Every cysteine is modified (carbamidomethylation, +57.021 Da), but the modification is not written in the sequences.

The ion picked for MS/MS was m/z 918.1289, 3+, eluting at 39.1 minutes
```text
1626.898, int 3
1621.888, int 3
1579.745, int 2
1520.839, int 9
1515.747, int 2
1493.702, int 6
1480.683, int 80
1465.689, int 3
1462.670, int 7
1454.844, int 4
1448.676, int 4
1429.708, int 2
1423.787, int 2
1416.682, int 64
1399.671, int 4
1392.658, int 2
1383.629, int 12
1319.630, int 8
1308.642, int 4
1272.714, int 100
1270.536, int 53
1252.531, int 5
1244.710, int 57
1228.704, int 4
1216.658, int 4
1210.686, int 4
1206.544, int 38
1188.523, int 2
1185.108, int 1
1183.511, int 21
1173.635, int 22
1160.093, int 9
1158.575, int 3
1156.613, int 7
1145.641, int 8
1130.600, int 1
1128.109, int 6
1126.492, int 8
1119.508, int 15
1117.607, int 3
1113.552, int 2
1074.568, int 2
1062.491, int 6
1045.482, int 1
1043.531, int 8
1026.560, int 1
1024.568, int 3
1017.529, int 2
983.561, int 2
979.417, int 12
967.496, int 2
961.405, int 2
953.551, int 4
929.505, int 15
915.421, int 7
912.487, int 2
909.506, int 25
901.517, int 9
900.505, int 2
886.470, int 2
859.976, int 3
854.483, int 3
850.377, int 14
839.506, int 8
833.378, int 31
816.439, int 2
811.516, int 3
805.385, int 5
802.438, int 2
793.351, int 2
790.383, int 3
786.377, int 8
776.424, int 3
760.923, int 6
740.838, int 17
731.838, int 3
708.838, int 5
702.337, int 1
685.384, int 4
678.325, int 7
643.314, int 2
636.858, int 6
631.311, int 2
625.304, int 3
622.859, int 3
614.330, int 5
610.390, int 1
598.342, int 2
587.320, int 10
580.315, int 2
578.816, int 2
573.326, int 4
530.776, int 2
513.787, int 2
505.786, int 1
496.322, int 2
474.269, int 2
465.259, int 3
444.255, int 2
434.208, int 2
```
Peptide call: VGYNPDK(+42.05)IPFVPISGFEGDNM(+15.99)IER [high]
PTMs: trimethylation on K7 and oxidation on M21; Formula: C125H190N30O38S; Neutral mass: 2751.365 Da
Annotated peaks:
678.325: y5
793.351: y6
850.377: y7
979.417: y8
1126.492: y9
1183.511: y10
1270.536: y11
1383.629: y12
1480.683: y13
740.838: y13^2+
1579.745: y14
790.383: y14^2+
1160.093: y20^2+
434.208: b4
816.439: b7
929.505: b8
465.259: b8^2+
1026.560: b9
513.787: b9^2+
1173.635: b10
587.320: b10^2+
1272.714: b11
636.858: b11^2+
685.384: b12^2+
1626.898: b15
614.330: y5-CH4SO
786.377: y7-CH4SO
915.421: y8-CH4SO
961.405: y8-H2O
1062.491: y9-CH4SO
1119.508: y10-CH4SO
1206.544: y11-CH4SO
1252.531: y11-H2O
1319.630: y12-CH4SO
1416.682: y13-CH4SO
1462.670: y13-H2O
731.838: y13-H2O^2+
1515.747: y14-CH4SO
912.487: b8-NH3
1156.613: b10-NH3
578.816: b10-NH3^2+
776.424: b14-H2O^2+
901.517: a8
1145.641: a10
1244.710: a11
631.311: internal PISGFE

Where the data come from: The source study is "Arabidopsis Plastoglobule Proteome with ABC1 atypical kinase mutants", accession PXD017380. The sample under study is from Arabidopsis thaliana. Recorded for this sample: strain: Col-0; time: 2.5 weeks growth; medium: soil, 16 hour photoperiod. The enzyme used for digestion was trypsin. Spectrometer: Q Exactive.